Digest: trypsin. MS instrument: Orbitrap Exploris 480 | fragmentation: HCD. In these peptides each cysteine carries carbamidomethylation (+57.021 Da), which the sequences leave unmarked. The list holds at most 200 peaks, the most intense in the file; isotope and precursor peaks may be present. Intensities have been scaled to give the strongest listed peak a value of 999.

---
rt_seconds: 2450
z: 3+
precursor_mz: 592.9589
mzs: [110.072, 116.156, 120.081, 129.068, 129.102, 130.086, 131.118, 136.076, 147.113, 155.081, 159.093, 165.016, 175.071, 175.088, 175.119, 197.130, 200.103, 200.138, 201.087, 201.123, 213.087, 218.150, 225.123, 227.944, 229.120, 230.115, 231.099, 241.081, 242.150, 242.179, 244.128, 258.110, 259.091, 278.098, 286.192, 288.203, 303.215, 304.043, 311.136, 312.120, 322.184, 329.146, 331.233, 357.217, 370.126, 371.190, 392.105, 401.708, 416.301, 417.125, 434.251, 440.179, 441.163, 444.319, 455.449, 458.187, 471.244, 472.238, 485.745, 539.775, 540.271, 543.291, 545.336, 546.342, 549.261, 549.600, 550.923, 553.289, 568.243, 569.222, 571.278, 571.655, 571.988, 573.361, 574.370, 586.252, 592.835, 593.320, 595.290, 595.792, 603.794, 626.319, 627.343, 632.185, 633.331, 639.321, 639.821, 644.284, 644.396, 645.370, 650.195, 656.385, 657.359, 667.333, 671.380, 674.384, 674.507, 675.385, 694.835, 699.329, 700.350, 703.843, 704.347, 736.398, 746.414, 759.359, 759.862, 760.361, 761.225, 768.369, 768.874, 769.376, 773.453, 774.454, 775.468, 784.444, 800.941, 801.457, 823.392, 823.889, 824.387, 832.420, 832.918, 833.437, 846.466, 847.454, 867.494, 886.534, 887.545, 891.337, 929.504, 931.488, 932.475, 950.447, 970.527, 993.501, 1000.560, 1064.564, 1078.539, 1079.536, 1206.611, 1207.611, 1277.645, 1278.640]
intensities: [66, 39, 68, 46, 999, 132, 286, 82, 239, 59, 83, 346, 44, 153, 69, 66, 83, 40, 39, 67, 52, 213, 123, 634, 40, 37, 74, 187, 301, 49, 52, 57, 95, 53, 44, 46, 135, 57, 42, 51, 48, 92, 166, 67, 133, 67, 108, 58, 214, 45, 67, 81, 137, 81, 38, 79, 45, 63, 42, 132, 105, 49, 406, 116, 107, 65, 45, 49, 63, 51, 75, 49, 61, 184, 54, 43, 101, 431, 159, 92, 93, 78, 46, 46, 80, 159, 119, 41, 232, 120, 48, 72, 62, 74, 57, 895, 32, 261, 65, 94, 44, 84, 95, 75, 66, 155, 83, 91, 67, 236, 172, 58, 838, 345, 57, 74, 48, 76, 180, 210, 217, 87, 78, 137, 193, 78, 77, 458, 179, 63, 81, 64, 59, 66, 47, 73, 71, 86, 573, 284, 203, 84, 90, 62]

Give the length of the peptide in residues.
The peptide is 14 residues long.

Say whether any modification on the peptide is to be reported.
Nope.

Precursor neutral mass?
Multiplying (m/z − 1.00728) by 3 gives a neutral mass of 1775.855 Da.

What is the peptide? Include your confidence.
IQEEACCLVEELRK [99%]

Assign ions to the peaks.
- y1-H2O, 129.10
- y5, 674.38
- y6, 773.45
- y7, 886.53
- y4, 545.34
- y6 M+1, 774.45
- b2, 242.15
- y5 M+1, 675.39
- y1, 147.11
- y12²⁺, 768.37
- y13-NH3²⁺ M+1, 824.39
- y3, 416.30
- y13-NH3²⁺, 823.89
- y9, 1206.61
- y13-H2O²⁺, 823.39
- y7 M+1, 887.55
- y12²⁺ M+1, 768.87
- y10²⁺, 639.32
- y9-NH3²⁺, 595.29
- y12-H2O²⁺, 759.36
- y2, 303.22
- y1-NH3, 130.09
- b2-NH3, 225.12
- y10²⁺ M+1, 639.82
- y4 M+1, 546.34
- internal-ACC, 392.11
- y11²⁺ M+1, 704.35
- y9²⁺, 603.79
- y9-NH3²⁺ M+1, 595.79
- y12-H2O²⁺ M+2, 760.36
- y10, 1277.65
- y11²⁺, 703.84
- y9 M+1, 1207.61
- y12-H2O²⁺ M+1, 759.86
- internal-QEEA, 458.19
- b5, 571.28
- y5-H2O, 656.39
- b3, 371.19
- y11-H2O²⁺, 694.84
- b7, 891.34
- y5-NH3, 657.36
- y10 M+1, 1278.64
- y12²⁺ M+2, 769.38
- internal-LVEE, 471.24
- y2-NH3, 286.19
- y3-NH3²⁺, 200.14

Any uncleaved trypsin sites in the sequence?
missed=1; after R13.

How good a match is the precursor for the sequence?
m/z (calc) = 592.9588; error = +0.1 ppm.

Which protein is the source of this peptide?
unspecific monooxygenase (LOC101708592, G5B2T0, Heterocephalus glaber), residues 145 to 158.

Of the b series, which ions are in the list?
b2, b3, b5 and b7.